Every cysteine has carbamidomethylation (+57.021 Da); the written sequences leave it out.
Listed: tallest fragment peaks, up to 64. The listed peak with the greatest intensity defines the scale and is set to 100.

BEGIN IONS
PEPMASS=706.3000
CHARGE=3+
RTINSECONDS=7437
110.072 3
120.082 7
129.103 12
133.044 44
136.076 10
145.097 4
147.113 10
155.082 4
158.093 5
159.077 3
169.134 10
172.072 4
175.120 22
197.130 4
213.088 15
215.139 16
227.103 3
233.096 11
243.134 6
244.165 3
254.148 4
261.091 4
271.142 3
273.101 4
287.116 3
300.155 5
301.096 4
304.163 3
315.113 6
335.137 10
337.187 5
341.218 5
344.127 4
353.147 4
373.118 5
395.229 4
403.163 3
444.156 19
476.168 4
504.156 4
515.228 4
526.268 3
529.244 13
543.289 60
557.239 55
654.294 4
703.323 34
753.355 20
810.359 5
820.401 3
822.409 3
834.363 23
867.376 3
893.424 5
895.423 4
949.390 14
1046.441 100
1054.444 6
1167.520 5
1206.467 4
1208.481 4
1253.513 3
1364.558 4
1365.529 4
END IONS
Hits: {"PGCELPVGTCPDMCPAAER": "90%"}
Elemental formula: C85H137N25O30S4
Calculated monoisotopic mass: 2115.8846 Da
Matched intensity: 76%
From protein: SAC3 domain-containing protein 1 (SAC3D1, A6NKF1)
Protein's organism: Homo sapiens
Measured neutral mass: 2115.878 Da
Ion assignments: 133.044 -> imm. C(cam), 155.082 -> b(2), 158.093 -> y(1)-NH3, 159.077 -> internal-GT, 169.134 -> internal-PV-CO, 175.120 -> y(1), 197.130 -> internal-PV, 213.088 -> internal-PD, 215.139 -> internal-EL-CO, 243.134 -> internal-EL, 254.148 -> internal-PVG, 287.116 -> a(3), 304.163 -> y(2), 315.113 -> b(3), 344.127 -> internal-PDM, 373.118 -> internal-CPD, 403.163 -> internal-CEL, 444.156 -> b(4), 504.156 -> internal-CPDM, 515.228 -> internal-PVGTC, 526.268 -> y(5)-NH3, 529.244 -> a(5), 543.289 -> y(5), 557.239 -> b(5), 654.294 -> b(6), 703.323 -> y(6), 753.355 -> b(7), 834.363 -> y(7), 893.424 -> b(9)-H2O, 949.390 -> y(8), 1046.441 -> y(9), 1206.467 -> y(10), 1364.558 -> y(12)

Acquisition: The sample was taken from Homo sapiens. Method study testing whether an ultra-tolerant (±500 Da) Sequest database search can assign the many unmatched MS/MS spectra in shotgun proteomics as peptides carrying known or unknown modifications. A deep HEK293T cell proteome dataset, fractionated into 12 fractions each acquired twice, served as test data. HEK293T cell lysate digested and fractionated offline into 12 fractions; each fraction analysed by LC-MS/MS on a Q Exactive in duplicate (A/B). Conditions of this sample: strain: HEK293T; material: cells; method: Q Exactive, data-dependent MS/MS. Fragmentation = HCD.